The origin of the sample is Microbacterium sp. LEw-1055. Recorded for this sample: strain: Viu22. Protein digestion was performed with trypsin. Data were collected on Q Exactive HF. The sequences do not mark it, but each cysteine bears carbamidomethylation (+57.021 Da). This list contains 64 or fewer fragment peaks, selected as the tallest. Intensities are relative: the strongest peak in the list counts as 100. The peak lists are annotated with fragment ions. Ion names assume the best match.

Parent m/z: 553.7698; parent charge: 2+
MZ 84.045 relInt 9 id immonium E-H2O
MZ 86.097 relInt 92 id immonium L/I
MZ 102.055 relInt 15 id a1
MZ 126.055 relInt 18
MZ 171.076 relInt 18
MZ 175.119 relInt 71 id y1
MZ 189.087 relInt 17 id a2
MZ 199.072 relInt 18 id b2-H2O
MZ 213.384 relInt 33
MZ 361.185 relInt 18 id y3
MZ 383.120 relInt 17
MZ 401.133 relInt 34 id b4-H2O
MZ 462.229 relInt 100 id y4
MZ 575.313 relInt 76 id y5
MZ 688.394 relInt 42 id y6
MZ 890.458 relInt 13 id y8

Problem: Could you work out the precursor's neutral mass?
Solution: In daltons, 1105.525, from (m/z − 1.00728) × 2.

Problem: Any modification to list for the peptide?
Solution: Negative.

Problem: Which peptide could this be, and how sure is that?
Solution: ESSDLLTADR
Est. probability: 99%

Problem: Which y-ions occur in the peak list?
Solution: y1, y3, y4, y5, y6 and y8.

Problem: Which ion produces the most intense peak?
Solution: mz=462.229; ion=y4; description=the last 4 residues (TADR), charge 1+

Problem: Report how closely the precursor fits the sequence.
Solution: Error -0.1 ppm vs. calculated m/z 553.7698.